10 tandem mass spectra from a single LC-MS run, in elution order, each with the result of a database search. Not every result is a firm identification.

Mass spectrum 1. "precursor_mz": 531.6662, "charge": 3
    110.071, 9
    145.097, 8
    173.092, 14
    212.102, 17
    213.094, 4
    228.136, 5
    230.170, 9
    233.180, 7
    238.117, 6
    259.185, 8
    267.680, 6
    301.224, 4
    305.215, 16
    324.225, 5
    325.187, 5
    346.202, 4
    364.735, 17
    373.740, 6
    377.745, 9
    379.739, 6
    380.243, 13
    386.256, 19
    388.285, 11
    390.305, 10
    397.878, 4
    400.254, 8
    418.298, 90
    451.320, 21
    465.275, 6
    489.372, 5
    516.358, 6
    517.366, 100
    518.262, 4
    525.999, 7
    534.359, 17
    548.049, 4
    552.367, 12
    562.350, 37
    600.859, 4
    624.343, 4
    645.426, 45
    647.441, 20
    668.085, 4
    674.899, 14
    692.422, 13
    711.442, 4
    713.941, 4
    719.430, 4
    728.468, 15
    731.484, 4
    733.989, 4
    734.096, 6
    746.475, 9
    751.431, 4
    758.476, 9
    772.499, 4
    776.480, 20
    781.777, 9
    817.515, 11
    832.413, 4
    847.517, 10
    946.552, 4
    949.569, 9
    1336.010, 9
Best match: [TMTpro]-LVQTAELT[Dehydrated]K[TMTpro] (confidence 0.90)
Modified residues: a TMTpro tag on the N-terminus, dehydration on T8 and a TMTpro tag on K9
Order not shown by the fragments: none
Peak assignments:
- TA-CO internal, 145.10
- TA internal, 173.09
- VQ internal, 228.14
- y2²⁺, 267.68
- intact tag, 305.22
- y3²⁺, 324.23
- y4-H2O²⁺, 379.74
- a1, 390.31
- b1, 418.30
- y1, 451.32
- a2, 489.37
- b2, 517.37
- precursor-NH3³⁺, 526.00
- y2, 534.36
- b3, 645.43
- y3, 647.44
- b4-H2O, 728.47
- b4, 746.48
- y4-H2O, 758.48
- y4, 776.48
- b5, 817.52
- y5, 847.52
- b6, 946.55

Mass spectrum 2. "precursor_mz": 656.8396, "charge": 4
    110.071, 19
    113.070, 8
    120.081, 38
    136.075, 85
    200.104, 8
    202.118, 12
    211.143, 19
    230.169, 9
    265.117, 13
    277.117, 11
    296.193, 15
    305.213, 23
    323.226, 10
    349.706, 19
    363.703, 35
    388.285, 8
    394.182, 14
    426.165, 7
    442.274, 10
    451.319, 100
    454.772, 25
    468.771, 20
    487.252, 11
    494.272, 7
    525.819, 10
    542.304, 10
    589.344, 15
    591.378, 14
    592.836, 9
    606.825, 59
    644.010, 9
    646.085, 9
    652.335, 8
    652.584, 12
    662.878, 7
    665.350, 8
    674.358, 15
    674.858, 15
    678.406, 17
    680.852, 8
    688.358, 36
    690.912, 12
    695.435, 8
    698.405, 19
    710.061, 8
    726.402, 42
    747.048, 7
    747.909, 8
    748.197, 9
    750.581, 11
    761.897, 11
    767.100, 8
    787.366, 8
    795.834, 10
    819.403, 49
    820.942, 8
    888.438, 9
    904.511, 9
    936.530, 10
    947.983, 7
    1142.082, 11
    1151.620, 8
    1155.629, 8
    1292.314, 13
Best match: [TMTpro]-HFHPLFEYFDYESRK[TMTpro] at M+1 (confidence 0.90)
Modified residues: a TMTpro tag on the N-terminus and a TMTpro tag on K15
Organism: Homo sapiens
Order not shown by the fragments: P4-L5, Y11-R14
Peak assignments:
- imm. H, 110.07
- imm. F, 120.08
- imm. Y, 136.08
- PL internal, 211.14
- FE internal, 277.12
- intact tag, 305.21
- b3²⁺, 363.70
- YFD internal, 426.17
- b1, 442.27
- y1, 451.32
- b5²⁺, 468.77
- PLFE internal, 487.25
- b6²⁺, 542.30
- b2, 589.34
- b7²⁺, 606.83
- precursor-NH3⁴⁺, 652.34
- precursor-NH3⁴⁺ 13C, 652.58
- b8²⁺, 688.36
- a3, 698.41
- b3, 726.40
- b9²⁺, 761.90
- b10²⁺, 819.40
- b5, 936.53

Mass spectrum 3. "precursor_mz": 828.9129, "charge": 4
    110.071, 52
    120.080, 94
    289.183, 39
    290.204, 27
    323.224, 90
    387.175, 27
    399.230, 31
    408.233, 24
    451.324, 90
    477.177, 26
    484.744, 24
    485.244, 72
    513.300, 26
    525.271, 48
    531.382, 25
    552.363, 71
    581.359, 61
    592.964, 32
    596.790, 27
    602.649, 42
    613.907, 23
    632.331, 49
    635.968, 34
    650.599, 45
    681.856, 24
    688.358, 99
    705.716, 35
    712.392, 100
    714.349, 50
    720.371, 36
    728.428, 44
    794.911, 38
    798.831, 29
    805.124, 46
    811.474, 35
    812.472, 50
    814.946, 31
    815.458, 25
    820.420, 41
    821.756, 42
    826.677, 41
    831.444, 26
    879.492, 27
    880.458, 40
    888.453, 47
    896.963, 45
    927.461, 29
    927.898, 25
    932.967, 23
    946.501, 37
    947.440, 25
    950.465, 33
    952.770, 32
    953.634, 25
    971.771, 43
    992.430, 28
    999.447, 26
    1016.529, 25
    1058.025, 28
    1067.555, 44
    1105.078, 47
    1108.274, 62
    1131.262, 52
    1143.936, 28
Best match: [TMTpro]-TGPC[Carbamidomethyl]FTVISN[Deamidated]QM[Oxidation]C[Carbamidomethyl]QGQLSGIVC[Carbamidomethyl]TK[TMTpro] at M+1 (confidence 0.50) / [TMTpro]-TGPC[Carbamidomethyl]FTVISNQM[Oxidation]C[Carbamidomethyl]QGQ[Deamidated]LSGIVC[Carbamidomethyl]TK[TMTpro] at M+1 (confidence 0.10) / [TMTpro]-TGPC[Carbamidomethyl]FTVISNQ[Deamidated]M[Oxidation]C[Carbamidomethyl]QGQLSGIVC[Carbamidomethyl]TK[TMTpro] at M+1 (confidence 0.10) / [TMTpro]-TGPC[Carbamidomethyl]FTVISNQM[Oxidation]C[Carbamidomethyl]Q[Deamidated]GQLSGIVC[Carbamidomethyl]TK[TMTpro] at M+1 (confidence 0.10)
Peak assignments (best match):
- imm. F, 120.08
- y1, 451.32
- y2, 552.36
- y3, 712.39
- b4, 720.37
- y4, 811.47
- y4 13C, 812.47
- b6-H2O, 950.47
- b7, 1067.56

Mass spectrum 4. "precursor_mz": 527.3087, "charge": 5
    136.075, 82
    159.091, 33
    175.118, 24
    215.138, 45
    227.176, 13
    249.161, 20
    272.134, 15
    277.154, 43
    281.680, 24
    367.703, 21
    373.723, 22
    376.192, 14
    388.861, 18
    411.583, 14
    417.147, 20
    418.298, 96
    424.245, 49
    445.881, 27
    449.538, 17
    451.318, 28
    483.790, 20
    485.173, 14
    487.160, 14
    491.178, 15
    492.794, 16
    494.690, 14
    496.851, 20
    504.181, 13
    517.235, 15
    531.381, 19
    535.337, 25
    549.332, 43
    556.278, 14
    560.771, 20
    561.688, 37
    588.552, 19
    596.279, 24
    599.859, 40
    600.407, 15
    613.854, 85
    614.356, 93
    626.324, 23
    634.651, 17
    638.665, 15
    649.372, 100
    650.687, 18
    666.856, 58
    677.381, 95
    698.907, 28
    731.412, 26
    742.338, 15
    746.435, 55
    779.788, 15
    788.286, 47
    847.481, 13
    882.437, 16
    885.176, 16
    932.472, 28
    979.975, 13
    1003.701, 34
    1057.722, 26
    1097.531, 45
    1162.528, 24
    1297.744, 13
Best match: [TMTpro]-REPLPSLEAVYLITPS[Dehydrated]EK[TMTpro] (confidence 0.50) / [TMTpro]-REPLPSLEAVYLITPSE[Dehydrated]K[TMTpro] (confidence 0.30)
The fragments leave the site open.
Organism: Homo sapiens
Peak assignments (best match):
- imm. Y, 136.08
- y2-H2O²⁺, 281.68
- y4²⁺, 373.72
- y5²⁺, 424.25
- y1, 451.32
- b6-H2O²⁺, 483.79
- b6²⁺, 492.79
- b7²⁺, 549.33
- b8²⁺, 613.85
- b8²⁺ 13C, 614.36
- y3, 649.37
- b10²⁺, 698.91
- y4, 746.44
- y5, 847.48
- b9, 1297.74

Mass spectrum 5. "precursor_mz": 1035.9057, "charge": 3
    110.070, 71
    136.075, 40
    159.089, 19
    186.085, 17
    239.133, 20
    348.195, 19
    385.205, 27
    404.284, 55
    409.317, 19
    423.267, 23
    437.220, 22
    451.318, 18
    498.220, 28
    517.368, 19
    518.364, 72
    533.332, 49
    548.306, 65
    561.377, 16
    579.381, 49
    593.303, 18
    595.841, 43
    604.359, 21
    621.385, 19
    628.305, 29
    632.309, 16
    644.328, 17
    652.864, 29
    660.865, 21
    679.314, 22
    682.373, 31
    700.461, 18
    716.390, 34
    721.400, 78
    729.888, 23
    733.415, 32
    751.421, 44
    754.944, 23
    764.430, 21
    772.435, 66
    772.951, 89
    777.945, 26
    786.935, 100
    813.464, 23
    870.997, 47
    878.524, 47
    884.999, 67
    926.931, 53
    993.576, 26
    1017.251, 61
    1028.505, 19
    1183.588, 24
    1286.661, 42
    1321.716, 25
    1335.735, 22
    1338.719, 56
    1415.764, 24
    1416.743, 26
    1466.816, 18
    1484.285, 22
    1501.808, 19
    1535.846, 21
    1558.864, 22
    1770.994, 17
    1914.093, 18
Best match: [TMTpro]-VIPSQEHLN[Ammonia-loss]GPLPVPFTNGEIQK[TMTpro] (confidence 0.35)
Peak assignments:
- imm. H, 110.07
- b1, 404.28
- y1, 451.32
- b2, 517.37
- b7²⁺, 548.31
- y2, 579.38
- b8-H2O²⁺, 595.84
- y9-NH3²⁺, 660.87
- b11-H2O²⁺, 721.40
- b12-H2O²⁺, 777.95
- b12²⁺, 786.94
- y5, 878.52
- b14²⁺, 885.00
- y21-NH3²⁺, 1286.66

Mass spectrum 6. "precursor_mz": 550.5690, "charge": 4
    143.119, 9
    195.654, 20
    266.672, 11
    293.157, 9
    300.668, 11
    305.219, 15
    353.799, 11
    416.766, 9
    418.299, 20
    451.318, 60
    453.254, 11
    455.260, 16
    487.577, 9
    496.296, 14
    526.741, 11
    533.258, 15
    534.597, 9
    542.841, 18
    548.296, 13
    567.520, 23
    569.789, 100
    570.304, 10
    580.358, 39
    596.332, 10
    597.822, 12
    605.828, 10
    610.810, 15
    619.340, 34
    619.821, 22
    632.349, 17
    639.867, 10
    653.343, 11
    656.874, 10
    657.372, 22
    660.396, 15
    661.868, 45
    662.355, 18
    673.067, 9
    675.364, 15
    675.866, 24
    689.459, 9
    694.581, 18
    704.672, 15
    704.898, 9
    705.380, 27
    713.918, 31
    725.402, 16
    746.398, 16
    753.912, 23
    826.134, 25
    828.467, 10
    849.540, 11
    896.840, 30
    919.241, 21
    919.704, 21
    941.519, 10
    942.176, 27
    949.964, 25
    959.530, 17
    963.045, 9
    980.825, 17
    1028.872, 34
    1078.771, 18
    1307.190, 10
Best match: [TMTpro]-LNQNLNDVLVGLEK[TMTpro] + a sodium ion in place of a proton (+21.982 Da) (site open) (confidence 0.40)
Peak assignments:
- y5-NH3²⁺, 416.77
- b1, 418.30
- y1, 451.32
- y2, 580.36
- y9²⁺, 656.87
- b3, 660.40
- y10-NH3²⁺, 704.90
- y5, 849.54

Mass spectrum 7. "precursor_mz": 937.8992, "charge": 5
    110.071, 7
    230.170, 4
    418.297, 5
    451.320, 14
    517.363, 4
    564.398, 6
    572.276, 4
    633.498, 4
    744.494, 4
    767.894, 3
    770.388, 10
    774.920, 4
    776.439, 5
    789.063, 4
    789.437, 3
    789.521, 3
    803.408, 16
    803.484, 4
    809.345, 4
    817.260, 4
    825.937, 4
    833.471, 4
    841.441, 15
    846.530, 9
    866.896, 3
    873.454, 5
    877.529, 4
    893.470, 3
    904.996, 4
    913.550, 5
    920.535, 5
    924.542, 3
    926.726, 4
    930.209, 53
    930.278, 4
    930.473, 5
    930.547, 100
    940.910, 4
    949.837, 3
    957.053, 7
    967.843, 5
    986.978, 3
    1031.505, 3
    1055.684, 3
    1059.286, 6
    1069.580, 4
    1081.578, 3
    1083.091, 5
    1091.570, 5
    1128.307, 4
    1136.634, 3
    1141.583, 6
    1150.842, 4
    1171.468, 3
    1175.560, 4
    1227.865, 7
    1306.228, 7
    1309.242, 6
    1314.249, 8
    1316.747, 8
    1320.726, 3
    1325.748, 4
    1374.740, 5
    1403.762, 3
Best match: [TMTpro]-VAVNGVQLHYQQTGEGDHAVLLLPGMLGSGETDFGPQLK[TMTpro] at M+1 (confidence 0.55)
Peak assignments:
- imm. H, 110.07
- y1, 451.32
- y2, 564.40
- y12²⁺, 770.39
- y4, 789.52
- b20³⁺, 803.41
- y5, 846.53
- b25³⁺, 967.84
- y9-H2O, 1320.73

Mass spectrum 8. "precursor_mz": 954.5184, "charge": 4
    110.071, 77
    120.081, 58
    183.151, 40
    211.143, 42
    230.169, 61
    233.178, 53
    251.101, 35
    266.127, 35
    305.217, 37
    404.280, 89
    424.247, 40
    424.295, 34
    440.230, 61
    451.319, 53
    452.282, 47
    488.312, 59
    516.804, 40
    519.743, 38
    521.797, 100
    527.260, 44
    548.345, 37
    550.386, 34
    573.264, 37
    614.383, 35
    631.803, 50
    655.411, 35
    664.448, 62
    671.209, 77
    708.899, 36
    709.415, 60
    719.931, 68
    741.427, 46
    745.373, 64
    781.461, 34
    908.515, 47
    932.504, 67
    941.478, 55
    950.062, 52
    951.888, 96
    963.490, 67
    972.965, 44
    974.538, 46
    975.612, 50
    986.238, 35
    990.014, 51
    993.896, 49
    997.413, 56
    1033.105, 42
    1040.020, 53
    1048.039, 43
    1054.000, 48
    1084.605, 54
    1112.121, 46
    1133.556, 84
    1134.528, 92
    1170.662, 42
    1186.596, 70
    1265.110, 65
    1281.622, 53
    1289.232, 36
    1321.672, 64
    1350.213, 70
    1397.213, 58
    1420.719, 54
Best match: [TMTpro]-FLVEDYDASSK[TMTpro]N[Deamidated]DFIGQSTIPLNSLK[TMTpro] (confidence 0.75) / [TMTpro]-FLVEDYDASSK[TMTpro]NDFIGQ[Deamidated]STIPLNSLK[TMTpro] (confidence 0.05)
Peak assignments (best match):
- imm. F, 120.08
- intact tag, 305.22
- y1, 451.32
- b1, 452.28
- y6²⁺, 488.31
- b5, 908.52
- b11²⁺, 932.50
- y6, 975.61
- b12²⁺, 990.01
- b7, 1186.60
- b20²⁺, 1420.72

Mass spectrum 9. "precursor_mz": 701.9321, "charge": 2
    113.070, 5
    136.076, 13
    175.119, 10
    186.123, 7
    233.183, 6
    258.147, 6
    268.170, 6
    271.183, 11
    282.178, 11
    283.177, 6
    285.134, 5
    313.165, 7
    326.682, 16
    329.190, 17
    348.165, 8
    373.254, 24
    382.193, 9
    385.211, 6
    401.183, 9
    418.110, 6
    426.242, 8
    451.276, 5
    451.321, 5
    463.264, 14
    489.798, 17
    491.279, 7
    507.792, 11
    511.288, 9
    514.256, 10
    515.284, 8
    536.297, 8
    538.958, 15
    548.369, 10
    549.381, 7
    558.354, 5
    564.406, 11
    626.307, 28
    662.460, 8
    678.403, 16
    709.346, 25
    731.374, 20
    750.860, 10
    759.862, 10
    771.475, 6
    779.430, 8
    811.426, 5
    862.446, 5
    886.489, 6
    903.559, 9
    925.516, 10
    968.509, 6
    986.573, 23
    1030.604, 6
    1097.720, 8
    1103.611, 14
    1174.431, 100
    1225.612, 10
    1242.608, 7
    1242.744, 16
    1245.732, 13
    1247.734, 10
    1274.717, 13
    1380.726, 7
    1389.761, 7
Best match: [TMTpro]-LVDAVLDVVR (confidence 0.60)
Peak assignments:
- y1, 175.12
- y3, 373.25
- y7, 771.48
- y8, 886.49
- b7, 1030.60

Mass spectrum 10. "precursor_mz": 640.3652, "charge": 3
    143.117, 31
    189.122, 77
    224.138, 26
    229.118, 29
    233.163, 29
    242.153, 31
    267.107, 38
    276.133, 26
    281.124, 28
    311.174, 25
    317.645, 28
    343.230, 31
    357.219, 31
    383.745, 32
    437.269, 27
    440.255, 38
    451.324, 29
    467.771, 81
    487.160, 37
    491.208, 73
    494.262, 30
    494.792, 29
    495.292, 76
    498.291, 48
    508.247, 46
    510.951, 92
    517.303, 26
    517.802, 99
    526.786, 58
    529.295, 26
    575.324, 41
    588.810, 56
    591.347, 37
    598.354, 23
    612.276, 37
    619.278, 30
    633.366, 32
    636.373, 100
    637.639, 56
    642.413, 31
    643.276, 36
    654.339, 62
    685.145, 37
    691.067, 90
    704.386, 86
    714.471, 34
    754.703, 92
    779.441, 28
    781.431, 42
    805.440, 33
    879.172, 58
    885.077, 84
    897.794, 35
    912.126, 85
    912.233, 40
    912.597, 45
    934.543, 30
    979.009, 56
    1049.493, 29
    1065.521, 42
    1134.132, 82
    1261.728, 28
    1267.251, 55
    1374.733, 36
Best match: [TMTpro]-ALM[Oxidation]LQGVDLLADAVAV (confidence 0.45)
Peak assignments:
- y2, 189.12
- b3, 636.37
- b6, 934.54
- b9, 1261.73

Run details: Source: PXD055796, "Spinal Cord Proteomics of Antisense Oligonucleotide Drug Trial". This sample is of Homo sapiens origin. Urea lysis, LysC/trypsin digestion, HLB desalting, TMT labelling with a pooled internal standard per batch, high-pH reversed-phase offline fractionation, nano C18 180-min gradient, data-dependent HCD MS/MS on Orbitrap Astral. Sample conditions: run type: fraction series; material: spinal cord tissue; extract: high-pH reversed-phase peptide fraction; fraction: 05. Digestion protease: trypsin. Instrument: Orbitrap Astral (fragmentation by HCD).